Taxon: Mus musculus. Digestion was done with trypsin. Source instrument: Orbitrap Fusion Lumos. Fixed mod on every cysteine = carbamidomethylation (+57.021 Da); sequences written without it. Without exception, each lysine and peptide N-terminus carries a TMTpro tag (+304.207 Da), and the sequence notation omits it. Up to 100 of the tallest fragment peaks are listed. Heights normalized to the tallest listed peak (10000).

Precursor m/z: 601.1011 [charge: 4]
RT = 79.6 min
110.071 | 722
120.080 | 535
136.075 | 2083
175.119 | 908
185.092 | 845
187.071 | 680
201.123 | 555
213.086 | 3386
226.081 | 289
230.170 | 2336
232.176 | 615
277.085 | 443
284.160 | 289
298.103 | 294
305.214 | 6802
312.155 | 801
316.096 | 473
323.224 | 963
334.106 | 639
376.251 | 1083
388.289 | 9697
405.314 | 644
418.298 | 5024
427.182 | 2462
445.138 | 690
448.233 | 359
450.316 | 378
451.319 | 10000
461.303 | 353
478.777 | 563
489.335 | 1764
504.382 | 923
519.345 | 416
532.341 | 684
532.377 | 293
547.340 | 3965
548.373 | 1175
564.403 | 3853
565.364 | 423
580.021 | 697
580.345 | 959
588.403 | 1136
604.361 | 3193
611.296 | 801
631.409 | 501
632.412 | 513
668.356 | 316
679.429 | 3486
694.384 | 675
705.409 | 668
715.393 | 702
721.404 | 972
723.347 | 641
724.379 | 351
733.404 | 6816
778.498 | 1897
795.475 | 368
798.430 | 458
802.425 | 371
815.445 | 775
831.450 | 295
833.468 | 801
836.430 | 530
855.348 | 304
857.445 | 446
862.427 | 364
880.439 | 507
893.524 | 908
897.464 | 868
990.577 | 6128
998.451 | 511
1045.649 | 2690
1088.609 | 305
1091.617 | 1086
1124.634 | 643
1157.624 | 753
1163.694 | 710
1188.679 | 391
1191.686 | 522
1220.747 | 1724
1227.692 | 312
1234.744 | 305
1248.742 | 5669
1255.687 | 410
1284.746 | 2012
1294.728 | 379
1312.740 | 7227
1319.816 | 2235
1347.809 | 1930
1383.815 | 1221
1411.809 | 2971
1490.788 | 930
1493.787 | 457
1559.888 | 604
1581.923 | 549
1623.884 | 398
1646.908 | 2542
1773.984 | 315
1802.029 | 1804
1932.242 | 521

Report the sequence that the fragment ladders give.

Neutral mass 2400.375 Da (precursor m/z 601.1011, 4+).

y ions: C-terminus first, starting mass water plus a proton (19.018):
y1 451.319: +432.301 = K(+304.21)
y2 564.403: +113.084 = L/I
y3 679.429: +115.026 = D
y4 778.498: +99.069 = V
y5 893.524: +115.026 = D
y6 990.577: +97.053 = P
Final y -> MH+: 1410.81 = a gap (residues unknown)

b series, reading in from the N-terminus, initial value a proton (1.007):
b1 418.298: +417.291 = L/I with the terminal +304.21
b2 547.340: +129.042 = E
b3 604.361: +57.021 = G
b4 733.404: +129.043 = E
b5 880.439: +147.035 = M(+15.99)
b6 1312.740: +432.301 = K(+304.21)
b7 1411.809: +99.069 = V
b9 1623.884: +212.075 = a gap that could be D + P

Match: IEGEM(ox)KVPDVDIK, calculated mass 2400.376 Da. The mass differences alone cannot distinguish L from I.

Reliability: almost certain, 99%
Fragment assignments: 305.214 -> intact tag, 312.155 -> internal-VPD, 316.096 -> internal-GEM(ox)-H2O, 334.106 -> internal-GEM(ox), 418.298 -> b1+, 427.182 -> internal-PDVD, 451.319 -> y1+, 519.345 -> a2+, 547.340 -> b2+, 564.403 -> y2+, 604.361 -> b3+, 679.429 -> y3+, 705.409 -> a4+, 715.393 -> b4-H2O+, 733.404 -> b4+, 778.498 -> y4+, 862.427 -> b5-H2O+, 880.439 -> b5+, 893.524 -> y5+, 990.577 -> y6+, 1248.742 -> b6-CH4SO+, 1284.746 -> a6+, 1294.728 -> b6-H2O+, 1312.740 -> b6+, 1347.809 -> b7-CH4SO+, 1383.815 -> a7+, 1411.809 -> b7+, 1559.888 -> b9-CH4SO+, 1623.884 -> b9+, 1773.984 -> b11-CH4SO+